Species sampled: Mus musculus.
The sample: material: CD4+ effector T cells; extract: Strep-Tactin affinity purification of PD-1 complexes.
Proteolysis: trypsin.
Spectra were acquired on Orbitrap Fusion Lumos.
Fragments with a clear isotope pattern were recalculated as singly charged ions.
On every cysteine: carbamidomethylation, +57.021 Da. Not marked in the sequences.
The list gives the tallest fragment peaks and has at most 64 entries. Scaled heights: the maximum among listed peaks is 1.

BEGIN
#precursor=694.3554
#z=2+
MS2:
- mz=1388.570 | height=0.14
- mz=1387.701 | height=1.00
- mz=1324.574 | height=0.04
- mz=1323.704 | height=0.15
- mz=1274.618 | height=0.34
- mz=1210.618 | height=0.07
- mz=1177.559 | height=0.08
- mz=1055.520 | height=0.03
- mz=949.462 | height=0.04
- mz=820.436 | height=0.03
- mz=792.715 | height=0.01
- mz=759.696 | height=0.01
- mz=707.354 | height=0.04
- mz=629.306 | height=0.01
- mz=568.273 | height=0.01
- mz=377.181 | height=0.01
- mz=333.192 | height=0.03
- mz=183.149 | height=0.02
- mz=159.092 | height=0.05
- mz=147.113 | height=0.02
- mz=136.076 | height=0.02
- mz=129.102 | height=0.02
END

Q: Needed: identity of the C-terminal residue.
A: Lysine [K].

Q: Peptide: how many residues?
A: The peptide is 13 residues long.

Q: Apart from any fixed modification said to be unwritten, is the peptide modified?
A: Yes. Present: oxidation on M9.

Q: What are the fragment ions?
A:
* 147.113 = y1 +K
* 333.192 = y2 +W
* 707.354 = y6
* 820.436 = y7 +I
* 1177.559 = y11
* 1274.618 = y12 +P
* 568.273 = b6
* 1055.520 = b11
* 129.102 = y1-H2O
* 1210.618 = y12-CH4SO
* 629.306 = y12-NH3^2+
* 183.149 = a2
* 1387.701 = parent
* 159.092 = immonium W

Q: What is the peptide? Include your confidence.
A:
1) LPGGNEIGM[Oxidation]VAWK: high